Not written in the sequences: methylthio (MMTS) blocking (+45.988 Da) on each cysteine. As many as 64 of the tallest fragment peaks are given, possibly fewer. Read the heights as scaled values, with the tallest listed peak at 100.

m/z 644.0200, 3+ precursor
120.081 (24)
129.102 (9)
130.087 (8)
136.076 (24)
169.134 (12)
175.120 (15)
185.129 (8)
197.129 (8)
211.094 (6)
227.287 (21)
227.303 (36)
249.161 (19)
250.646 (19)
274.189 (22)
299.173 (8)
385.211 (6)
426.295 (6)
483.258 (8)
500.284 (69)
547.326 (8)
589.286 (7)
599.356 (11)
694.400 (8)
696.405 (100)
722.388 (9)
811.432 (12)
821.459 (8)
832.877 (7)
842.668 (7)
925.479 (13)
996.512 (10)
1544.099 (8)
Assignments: imm F 120.081; imm Y 136.076; int PV-CO 169.134; y(1) 175.120; int LA 185.129; int PV 197.129; a(2) 249.161; y(4)^2 250.646; y(2) 274.189; int LQG 299.173; y(4)-NH3 483.258; y(4) 500.284; y(5) 599.356; a(6) 694.400; y(6) 696.405; b(6) 722.388; y(7) 811.432; b(7) 821.459; y(8) 925.479; y(9) 996.512
Assignment: YLQGLFVLANDPVPEVR [confident]
Calculated monoisotopic mass: 1929.0360 Da | Precursor error: +1.1 ppm | Intensity explained: 76% | Bonds covered: 10 of 16 | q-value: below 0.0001 | Measured neutral mass: 1929.038 Da | Residues the ladder does not order: Y1-F6, P14-E15

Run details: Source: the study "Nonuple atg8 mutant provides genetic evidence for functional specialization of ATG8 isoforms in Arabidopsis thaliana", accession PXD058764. Sample source (organism): Arabidopsis thaliana. Conditions of this sample: strain: Col-0; material: seedlings, 7-day-old; extract: streptavidin pull-down of biotinylated proteins, on-bead trypsin digest. Enzymatic digestion was performed using trypsin. The mass spectrometer used was Orbitrap Exploris 480, with HCD as the fragmentation method.